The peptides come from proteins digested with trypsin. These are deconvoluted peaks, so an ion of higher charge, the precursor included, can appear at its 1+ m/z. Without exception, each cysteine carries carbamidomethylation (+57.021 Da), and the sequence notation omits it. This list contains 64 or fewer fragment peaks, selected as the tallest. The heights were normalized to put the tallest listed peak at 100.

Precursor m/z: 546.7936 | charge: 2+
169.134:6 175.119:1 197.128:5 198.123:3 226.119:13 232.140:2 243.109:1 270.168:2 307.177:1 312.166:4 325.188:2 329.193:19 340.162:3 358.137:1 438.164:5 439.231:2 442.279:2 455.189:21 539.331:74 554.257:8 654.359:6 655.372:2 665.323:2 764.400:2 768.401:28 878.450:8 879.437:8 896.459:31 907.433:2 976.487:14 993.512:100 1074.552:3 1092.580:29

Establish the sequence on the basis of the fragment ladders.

The precursor has m/z 546.7936 and charge 2+, which gives a neutral mass of 1091.573 Da.

Beginning at water plus a proton (19.018), read the y ions from the C-terminus:
y1 175.119: +156.101 = R
y2 232.140: +57.021 = G
y3 329.193: +97.053 = P
y4 442.279: +113.086 = L/I
y5 539.331: +97.052 = P
y6 654.359: +115.028 = D
y7 768.401: +114.042 = N
y8 896.459: +128.058 = Q
y9 993.512: +97.053 = P
Mass difference, last y ion to MH+: 99.07 = V

b fragments, read from the N-terminus, starting with one proton (1.007):
b2 197.128: +196.121 = a gap that fits P + V (order open)
b3 325.188: +128.060 = Q
b4 439.231: +114.043 = N
b5 554.257: +115.026 = D
b7 764.400: +210.143 = a gap that fits L/I + P (order open)
Subtracting water and the last b ion from MH+: 310.17 = residues left unassigned

The match is the peptide VPQNDPLPGR. Its calculated mass is 1091.572 Da. The masses do not tell L from I, so that choice is not read from the ladders.

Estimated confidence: 0.99
What each peak is: 175.12 -> y1, 232.14 -> y2, 329.19 -> y3, 442.28 -> y4, 539.33 -> y5, 270.17 -> y5 2+, 654.36 -> y6, 768.40 -> y7, 896.46 -> y8, 993.51 -> y9, 197.13 -> b2, 325.19 -> b3, 439.23 -> b4, 554.26 -> b5, 764.40 -> b7, 312.17 -> y3-NH3, 878.45 -> y8-H2O, 879.44 -> y8-NH3, 976.49 -> y9-NH3, 307.18 -> b3-H2O, 169.13 -> a2, 1092.58 -> p, 198.12 -> int PQ-CO, 226.12 -> int PQ, 243.11 -> int QN, 340.16 -> int PQN, 358.14 -> int QND, 455.19 -> int PQND, 665.32 -> int PQNDPL